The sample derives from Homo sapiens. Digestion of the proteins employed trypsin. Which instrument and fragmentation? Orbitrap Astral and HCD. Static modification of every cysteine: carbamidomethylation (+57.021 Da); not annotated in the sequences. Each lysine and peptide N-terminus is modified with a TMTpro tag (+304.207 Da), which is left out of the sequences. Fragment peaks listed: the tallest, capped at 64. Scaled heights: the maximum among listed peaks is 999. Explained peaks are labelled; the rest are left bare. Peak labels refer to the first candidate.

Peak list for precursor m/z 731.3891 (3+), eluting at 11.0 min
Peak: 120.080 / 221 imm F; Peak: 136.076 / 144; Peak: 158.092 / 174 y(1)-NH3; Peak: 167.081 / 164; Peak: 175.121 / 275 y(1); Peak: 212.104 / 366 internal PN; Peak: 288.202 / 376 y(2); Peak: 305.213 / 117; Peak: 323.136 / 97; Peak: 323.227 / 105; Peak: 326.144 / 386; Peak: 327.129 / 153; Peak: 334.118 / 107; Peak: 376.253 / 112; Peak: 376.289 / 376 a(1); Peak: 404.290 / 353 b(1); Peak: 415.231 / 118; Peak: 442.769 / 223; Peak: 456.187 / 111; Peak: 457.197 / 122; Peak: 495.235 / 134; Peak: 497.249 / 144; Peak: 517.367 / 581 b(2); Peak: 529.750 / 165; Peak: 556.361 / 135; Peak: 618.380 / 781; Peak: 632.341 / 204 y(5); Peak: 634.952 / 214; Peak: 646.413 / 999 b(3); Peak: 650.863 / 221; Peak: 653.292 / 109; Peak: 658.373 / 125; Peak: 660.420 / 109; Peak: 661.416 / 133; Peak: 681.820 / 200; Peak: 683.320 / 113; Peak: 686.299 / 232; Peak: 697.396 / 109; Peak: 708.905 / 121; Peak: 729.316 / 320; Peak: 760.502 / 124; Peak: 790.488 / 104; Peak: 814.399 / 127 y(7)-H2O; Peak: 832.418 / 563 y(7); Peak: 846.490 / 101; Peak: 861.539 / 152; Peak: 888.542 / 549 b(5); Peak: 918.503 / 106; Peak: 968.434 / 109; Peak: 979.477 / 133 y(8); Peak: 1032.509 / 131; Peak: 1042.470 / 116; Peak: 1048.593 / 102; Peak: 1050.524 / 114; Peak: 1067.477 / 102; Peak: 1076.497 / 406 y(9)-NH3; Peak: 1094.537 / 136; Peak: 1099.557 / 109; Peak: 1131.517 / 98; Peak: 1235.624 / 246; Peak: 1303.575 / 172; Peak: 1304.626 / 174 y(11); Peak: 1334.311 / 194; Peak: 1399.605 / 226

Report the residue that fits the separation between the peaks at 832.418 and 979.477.
Gap: 147.059 | Match: phenylalanine (F) | Residue mass: 147.068

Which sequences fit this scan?
VLELEPNNFEATNELR 0.99

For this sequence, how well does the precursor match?
We calculate m/z 731.3888, so the error is +0.4 ppm.

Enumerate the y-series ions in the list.
y1, y2, y5, y7, y8 and y11.

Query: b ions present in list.
b1, b2, b3 and b5.

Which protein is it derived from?
RNA polymerase II-associated protein 3 (RPAP3, Q9H6T3), residues 227 to 242.